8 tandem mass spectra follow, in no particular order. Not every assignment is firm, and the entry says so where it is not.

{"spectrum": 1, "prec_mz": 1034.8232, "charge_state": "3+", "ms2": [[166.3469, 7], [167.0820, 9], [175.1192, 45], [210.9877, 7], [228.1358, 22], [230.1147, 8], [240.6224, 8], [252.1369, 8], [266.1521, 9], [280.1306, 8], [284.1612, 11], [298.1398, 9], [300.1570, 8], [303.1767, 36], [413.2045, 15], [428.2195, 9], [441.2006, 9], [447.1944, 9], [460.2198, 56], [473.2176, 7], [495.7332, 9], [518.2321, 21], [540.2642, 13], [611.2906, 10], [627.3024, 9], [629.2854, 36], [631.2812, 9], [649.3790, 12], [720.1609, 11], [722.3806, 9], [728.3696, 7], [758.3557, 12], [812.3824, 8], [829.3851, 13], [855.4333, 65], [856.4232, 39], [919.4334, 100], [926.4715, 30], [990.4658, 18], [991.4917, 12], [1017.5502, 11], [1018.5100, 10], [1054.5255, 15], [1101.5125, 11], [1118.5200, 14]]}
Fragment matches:
175.1192: y1 +R
303.1767: y3 +GA
266.1521: y5(2+) +LD
919.4334: y9
460.2198: y9(2+)
990.4658: y10 +A
495.7332: y10(2+)
1118.5200: y11 +Q
300.1570: b3 +AEV
447.1944: b4 +M[Oxidation]
518.2321: b5 +A
829.3851: b8 +PDV
855.4333: y9-CH4SO
428.2195: y9-CH4SO(2+)
926.4715: y10-CH4SO
1054.5255: y11-CH4SO
1101.5125: y11-NH3
228.1358: internal VQ
284.1612: internal PSV
413.2045: internal PSVE
441.2006: internal PDVE
540.2642: internal PDVEV
627.3024: internal PDVEVS
Peptide: AEVM[Oxidation]APDVEVSLPSVETDVQAPGSM[Oxidation]LDGAR
Confidence: good
Other contenders: -
Error: -1.8 ppm
Species: Homo sapiens

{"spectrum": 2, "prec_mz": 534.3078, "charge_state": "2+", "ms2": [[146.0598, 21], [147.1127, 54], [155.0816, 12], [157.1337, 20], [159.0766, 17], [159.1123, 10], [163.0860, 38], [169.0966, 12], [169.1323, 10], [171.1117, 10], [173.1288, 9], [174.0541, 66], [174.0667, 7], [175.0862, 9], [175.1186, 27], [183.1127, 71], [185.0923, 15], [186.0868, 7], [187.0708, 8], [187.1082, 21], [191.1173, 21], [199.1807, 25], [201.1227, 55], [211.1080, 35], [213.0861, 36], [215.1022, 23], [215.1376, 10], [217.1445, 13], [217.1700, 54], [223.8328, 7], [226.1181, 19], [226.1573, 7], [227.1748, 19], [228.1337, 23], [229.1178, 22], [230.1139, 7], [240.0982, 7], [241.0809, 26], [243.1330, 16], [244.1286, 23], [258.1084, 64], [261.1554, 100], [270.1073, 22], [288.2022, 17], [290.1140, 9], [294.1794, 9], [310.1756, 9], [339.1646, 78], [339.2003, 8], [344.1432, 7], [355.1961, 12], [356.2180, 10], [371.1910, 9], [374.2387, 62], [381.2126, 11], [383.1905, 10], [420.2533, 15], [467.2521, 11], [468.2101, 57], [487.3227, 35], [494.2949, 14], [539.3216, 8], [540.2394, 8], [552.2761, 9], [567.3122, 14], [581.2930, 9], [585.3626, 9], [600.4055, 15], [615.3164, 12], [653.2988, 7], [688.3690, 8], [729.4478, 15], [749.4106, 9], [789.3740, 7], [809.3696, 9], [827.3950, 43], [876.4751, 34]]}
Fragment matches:
147.1127: y1 +K
261.1554: y2 +N
374.2387: y3 +I
487.3227: y4 +I
600.4055: y5 +L
729.4478: y6 +E
211.1080: b2 +[Gln->pyro-Glu]-QV
339.1646: b3 +Q
468.2101: b4 +E
581.2930: b5 +L
244.1286: y2-NH3
356.2180: y6-H2O(2+)
420.2533: y7-H2O(2+)
183.1127: a2
371.1910: internal QEL
Peptide: [Gln->pyro-Glu]-QVQELIINK
Confidence: firm
Other contenders: -
Error: -1.1 ppm
Species: Homo sapiens

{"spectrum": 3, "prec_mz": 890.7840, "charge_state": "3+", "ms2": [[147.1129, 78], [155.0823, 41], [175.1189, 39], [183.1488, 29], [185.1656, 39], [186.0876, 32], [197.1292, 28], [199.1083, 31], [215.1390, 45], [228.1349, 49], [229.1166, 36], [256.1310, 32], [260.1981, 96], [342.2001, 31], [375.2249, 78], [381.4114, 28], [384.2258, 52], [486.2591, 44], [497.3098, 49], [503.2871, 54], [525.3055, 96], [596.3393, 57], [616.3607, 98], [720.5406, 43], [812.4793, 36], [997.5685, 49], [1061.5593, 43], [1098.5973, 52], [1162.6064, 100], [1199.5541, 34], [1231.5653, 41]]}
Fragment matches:
147.1129: y1 +K
260.1981: y2 +L
375.2249: y3 +D
503.2871: y4 +Q
616.3607: y5 +L
1061.5593: y9
1162.6064: y10 +T
155.0823: b2 +GP
256.1310: b3 +T
525.3055: b6 +GVI
596.3393: b7 +A
486.2591: y4-NH3
997.5685: y9-CH4SO
228.1349: a3
497.3098: a6
186.0876: internal GQ
197.1292: internal LT-H2O
199.1083: internal PT
215.1390: internal LT
229.1166: internal DL
Peptide: GPTGVIATTM[Oxidation]TDSFLTGQM[Oxidation]LLQDLK
Confidence: good
Other contenders: -
Error: +0.4 ppm
Species: Homo sapiens

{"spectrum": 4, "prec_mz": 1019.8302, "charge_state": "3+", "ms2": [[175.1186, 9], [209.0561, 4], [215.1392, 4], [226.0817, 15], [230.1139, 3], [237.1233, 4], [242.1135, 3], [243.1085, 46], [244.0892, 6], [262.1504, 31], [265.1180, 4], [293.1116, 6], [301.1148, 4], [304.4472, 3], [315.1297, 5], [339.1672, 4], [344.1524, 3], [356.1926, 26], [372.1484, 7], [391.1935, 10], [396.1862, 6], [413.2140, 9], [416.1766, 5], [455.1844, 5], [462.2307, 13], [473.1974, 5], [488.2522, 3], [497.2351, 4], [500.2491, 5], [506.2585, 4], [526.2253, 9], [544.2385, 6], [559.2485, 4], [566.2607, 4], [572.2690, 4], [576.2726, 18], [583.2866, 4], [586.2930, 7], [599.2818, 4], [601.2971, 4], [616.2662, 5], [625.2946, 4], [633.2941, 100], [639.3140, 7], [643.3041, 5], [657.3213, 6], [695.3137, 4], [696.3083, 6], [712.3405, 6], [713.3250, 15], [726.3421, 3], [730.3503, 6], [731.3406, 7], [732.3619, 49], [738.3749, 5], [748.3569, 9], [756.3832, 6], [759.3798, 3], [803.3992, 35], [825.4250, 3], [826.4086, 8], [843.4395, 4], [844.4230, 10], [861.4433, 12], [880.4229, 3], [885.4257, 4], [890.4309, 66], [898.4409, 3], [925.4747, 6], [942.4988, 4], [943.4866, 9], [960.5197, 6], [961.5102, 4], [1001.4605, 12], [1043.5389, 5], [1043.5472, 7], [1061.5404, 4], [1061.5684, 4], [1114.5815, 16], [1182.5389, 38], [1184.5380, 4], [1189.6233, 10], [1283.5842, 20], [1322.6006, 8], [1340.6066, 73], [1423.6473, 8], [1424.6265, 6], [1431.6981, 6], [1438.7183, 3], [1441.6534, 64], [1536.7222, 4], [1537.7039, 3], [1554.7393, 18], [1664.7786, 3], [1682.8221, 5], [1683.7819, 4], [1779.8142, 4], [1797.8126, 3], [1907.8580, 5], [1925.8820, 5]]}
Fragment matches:
175.1186: y1 +R
262.1504: y2 +S
633.2941: b5
732.3619: b6 +V
601.2971: b10(2+)
1431.6981: b12 +ET
756.3832: y14-H2O(2+)
616.2662: b5-NH3
Peptide: [+42.0106]-MKTETVPPFQETPAGSSC[+71.0371]HLNNLLSSR
Confidence: tentative
Other contenders: -

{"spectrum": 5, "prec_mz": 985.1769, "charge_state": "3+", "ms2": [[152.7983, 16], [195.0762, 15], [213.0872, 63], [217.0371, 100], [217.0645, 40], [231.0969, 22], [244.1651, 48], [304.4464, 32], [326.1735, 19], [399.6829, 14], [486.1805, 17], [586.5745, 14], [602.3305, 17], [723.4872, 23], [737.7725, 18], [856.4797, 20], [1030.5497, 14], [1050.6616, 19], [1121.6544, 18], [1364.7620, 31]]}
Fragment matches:
244.1651: y2 +PK
723.4872: y6
1050.6616: y9 +DLV
231.0969: b2 +ET
213.0872: b2-H2O
326.1735: b3-H2O
Peptide: ETLPDSGFSANIEDINEADLVRPLLPK
Confidence: tentative
Other contenders: -

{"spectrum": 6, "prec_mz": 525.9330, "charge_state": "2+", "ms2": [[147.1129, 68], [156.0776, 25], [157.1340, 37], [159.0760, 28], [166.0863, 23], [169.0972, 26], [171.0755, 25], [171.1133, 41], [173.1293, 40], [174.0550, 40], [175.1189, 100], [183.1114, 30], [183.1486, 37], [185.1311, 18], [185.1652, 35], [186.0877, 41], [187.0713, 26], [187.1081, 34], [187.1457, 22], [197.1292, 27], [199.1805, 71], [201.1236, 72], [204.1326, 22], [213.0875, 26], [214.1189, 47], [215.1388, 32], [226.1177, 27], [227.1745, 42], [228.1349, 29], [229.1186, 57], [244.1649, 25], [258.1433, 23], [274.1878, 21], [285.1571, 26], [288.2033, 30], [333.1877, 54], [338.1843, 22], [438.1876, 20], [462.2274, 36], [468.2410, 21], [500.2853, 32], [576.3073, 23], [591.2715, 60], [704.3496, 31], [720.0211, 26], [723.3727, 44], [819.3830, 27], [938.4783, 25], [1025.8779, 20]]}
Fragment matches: no assignments
Peptide: no peptide assigned

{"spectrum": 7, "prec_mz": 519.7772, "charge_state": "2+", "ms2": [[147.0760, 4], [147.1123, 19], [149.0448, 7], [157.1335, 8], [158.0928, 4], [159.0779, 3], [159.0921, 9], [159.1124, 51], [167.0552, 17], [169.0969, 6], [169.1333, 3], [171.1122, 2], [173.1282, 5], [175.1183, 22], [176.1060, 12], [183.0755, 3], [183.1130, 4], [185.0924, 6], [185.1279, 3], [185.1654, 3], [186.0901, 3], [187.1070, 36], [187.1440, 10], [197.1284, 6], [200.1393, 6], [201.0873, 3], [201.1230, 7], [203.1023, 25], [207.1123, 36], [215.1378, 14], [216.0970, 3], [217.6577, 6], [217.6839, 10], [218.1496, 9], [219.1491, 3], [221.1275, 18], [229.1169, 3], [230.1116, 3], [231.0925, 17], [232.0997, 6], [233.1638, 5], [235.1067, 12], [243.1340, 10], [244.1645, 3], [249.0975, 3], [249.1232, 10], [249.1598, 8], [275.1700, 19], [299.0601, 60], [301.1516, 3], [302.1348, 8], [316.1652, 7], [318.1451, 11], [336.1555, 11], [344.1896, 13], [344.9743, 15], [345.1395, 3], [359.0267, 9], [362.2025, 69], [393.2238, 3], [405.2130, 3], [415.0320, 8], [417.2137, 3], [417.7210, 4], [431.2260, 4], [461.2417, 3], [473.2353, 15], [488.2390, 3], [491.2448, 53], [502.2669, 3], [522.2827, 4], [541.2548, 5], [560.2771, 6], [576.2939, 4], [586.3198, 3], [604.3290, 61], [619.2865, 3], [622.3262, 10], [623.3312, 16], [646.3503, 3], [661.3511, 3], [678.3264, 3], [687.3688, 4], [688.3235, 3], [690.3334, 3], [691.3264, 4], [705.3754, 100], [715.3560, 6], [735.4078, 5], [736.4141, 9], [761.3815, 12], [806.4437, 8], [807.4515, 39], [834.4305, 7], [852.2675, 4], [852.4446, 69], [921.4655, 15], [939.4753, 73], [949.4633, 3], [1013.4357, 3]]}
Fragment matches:
147.1123: y1 +K
218.1496: y2 +A
604.3290: y6
705.3754: y7 +T
852.4446: y8 +F
939.4753: y9 +S
187.1070: b2 +VS
200.1393: y2-H2O
201.1230: y2-NH3
586.3198: y6-H2O
687.3688: y7-H2O
344.1896: y7-H2O(2+)
834.4305: y8-H2O
417.7210: y8-H2O(2+)
921.4655: y9-H2O
169.0969: b2-H2O
316.1652: b3-H2O
417.2137: b4-H2O
159.1124: a2
318.1451: internal SFT-H2O
336.1555: internal SFT
Peptide: VSFTEGSLAK
Confidence: fair
Other contenders: VSTFEGSLAK (speculative)
The order of two neighbouring residues is in doubt.

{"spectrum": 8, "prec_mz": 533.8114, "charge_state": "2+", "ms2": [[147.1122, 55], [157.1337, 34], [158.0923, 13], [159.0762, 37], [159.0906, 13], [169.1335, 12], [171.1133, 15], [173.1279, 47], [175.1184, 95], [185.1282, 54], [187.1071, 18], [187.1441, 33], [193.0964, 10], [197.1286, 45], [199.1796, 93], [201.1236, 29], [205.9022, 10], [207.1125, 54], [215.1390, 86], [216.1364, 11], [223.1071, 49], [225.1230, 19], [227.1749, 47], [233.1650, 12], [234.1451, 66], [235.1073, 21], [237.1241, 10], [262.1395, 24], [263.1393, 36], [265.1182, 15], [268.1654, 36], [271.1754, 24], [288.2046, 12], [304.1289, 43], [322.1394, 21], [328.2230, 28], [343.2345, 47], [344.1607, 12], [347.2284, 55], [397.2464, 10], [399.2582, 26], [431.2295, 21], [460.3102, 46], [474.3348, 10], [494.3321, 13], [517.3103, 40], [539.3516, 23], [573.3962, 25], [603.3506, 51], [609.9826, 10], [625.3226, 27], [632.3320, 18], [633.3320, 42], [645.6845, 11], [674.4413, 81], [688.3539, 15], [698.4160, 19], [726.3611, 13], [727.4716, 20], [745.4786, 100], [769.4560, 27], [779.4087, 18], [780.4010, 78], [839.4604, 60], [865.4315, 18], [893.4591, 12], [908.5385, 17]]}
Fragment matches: no assignments
Peptide: unknown

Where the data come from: Source organism: Homo sapiens. Peptides were generated by digestion with trypsin. For these measurements the instrument was Q Exactive HF. Fragments with a clear isotope pattern were recalculated as singly charged ions.